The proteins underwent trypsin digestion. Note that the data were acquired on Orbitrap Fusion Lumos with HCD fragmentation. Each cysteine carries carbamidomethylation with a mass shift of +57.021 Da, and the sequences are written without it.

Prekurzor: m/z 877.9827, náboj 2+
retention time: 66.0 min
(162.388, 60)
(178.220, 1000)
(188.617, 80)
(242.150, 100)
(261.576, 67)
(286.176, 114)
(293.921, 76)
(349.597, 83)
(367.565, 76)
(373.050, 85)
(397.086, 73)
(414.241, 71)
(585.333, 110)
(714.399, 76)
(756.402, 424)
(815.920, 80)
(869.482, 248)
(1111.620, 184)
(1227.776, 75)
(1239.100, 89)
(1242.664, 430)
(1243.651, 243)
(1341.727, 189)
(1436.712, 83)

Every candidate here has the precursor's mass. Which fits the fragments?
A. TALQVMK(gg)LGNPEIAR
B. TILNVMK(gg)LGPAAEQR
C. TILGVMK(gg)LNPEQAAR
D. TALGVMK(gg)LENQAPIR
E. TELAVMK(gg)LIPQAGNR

A
b and y ions that find a matching peak: 7 for A, 0 for B, 0 for C, 1 for D and 0 for E.

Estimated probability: 99%
Peak annotations: 1242.664: y10; 756.402: y7; 869.482: y8; 1341.727: y11; 1111.620: y9; 286.176: b3; 585.333: y5; 242.150: int LQ